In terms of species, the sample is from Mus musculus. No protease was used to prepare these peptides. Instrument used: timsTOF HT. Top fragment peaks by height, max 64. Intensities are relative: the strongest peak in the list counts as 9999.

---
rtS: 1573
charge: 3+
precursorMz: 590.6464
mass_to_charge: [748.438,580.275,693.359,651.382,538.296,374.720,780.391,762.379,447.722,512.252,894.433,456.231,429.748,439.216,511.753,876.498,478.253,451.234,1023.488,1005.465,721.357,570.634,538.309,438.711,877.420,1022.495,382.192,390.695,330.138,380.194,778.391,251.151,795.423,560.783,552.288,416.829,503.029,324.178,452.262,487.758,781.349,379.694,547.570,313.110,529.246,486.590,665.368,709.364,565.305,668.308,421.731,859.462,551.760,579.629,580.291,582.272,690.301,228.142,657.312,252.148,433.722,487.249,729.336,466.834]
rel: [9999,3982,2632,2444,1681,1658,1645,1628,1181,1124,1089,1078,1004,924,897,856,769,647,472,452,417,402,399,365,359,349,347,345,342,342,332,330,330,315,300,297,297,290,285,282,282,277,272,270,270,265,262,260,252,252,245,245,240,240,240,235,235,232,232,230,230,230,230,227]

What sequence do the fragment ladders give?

The 3+ precursor at m/z 590.6464 corresponds to a neutral mass of 1768.917 Da.

y series from the C-terminal end, starting value H2O + H+ (19.018):
y ion 538.296: +519.278 = a gap, not read here
y ion 651.382: +113.086 = L/I
y ion 748.438: +97.056 = P
y ion 876.498: +128.060 = Q
The whole peptide (MH+) lies 893.43 above the last y ion, matching a gap, not read here

b series, N-terminal residue first, counted from a proton (1.007):
b2 251.151: +250.144 = a gap consistent with H + L/I
b3 380.194: +129.043 = E
b4 451.234: +71.040 = A
b5 580.275: +129.041 = E
b6 693.359: +113.084 = L/I
b7 780.391: +87.032 = S
b8 894.433: +114.042 = N
b9 1022.495: +128.062 = Q

These singly charged ions give only part of the sequence: <250.144>EAELSNQPL<519.278>. L = Leu or Ile.

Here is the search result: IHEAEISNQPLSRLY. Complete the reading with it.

IH weighs 250.143, for the gap of 250.144.
SRLY weighs 519.281, for the gap of 519.278.
Its calculated mass is 1768.911 Da, and the precursor gives 1768.917.

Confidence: 99%
Identified fragments:
538.296  y4
651.382  y5
748.438  y6
374.720  y6^2
876.498  y7
251.151  b2
380.194  b3
451.234  b4
580.275  b5
693.359  b6
780.391  b7
390.695  b7^2
894.433  b8
447.722  b8^2
1022.495  b9
511.753  b9^2
859.462  y7-NH3
429.748  y7-H2O^2
762.379  b7-H2O
438.711  b8-H2O^2
1005.465  b9-NH3
551.760  b10-NH3^2
665.368  a6
512.252  b9^2 isotope